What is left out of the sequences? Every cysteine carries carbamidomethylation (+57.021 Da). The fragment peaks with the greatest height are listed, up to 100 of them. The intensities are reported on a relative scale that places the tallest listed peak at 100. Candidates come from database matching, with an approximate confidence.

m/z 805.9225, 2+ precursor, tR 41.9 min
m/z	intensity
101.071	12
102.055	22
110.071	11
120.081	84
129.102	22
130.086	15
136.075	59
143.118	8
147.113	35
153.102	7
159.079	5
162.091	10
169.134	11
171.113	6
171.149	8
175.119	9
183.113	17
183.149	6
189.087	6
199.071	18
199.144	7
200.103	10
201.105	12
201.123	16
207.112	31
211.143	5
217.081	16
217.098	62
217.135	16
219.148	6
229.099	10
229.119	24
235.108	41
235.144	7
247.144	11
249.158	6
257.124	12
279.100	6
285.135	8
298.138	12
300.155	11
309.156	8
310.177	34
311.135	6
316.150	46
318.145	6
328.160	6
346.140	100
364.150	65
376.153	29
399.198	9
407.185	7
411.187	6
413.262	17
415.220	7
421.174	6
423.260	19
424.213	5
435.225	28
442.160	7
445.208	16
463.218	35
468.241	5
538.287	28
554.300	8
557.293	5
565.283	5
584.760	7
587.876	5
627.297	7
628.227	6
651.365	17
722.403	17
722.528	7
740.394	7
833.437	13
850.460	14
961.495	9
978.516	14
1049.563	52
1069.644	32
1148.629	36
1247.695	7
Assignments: {"y1+ +K": 147.113, "y2+ +Y": 310.177, "y3+ +L": 423.260, "y4+ +D": 538.287, "y5+ +L": 651.365, "y6+ +A": 722.403, "y7+ +Q": 850.460, "y8+ +Q": 978.516, "y9+ +A": 1049.563, "y10+ +V": 1148.629, "y11+ +V": 1247.695, "b2+ +FS": 235.108, "b3+ +E": 364.150, "b4+ +V": 463.218, "y1-H2O+": 129.102, "y1-NH3+": 130.086, "y7-NH3+": 833.437, "y8-NH3+": 961.495, "b2-H2O+": 217.098, "b3-H2O+": 346.140, "b4-H2O+": 445.208, "a2+": 207.112, "a4+": 435.225, "internal VA-CO": 143.118, "internal VA": 171.113, "internal VV-CO": 171.149, "internal SE-CO": 189.087, "internal SE-H2O": 199.071, "internal VV": 199.144, "internal AQ": 200.103, "internal EV-CO": 201.123, "internal SE": 217.081, "internal EV": 229.119, "internal QQ": 257.124, "internal SEV-H2O": 298.138, "internal ALD": 300.155, "internal SEV": 316.150, "internal AQQ": 328.160, "internal AQQA": 399.198, "internal SEVV": 415.220, "immonium Q": 101.071, "immonium E": 102.055, "immonium F": 120.081, "immonium Y": 136.075}
Shortlist:
  FSEVVAQQALDLYK: 99%
PTMs: none
Elemental formula: C74H115N17O23
Calculated mass: 1609.8352 Da
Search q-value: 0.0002
From protein: Clusterin (LOC106607816, A0A1S3S8J7)
Protein positions: 448-461
Organism: Salmo salar
Precursor neutral mass: 1609.830 Da
Residues whose order the peaks leave open: F1-S2

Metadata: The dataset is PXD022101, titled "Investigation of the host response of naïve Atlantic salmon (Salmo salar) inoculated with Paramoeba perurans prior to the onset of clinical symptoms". Sampled organism(s): Salmo salar. Sample conditions: material: blood serum. Enzyme used for proteolysis: trypsin. These are HCD spectra acquired on Q Exactive.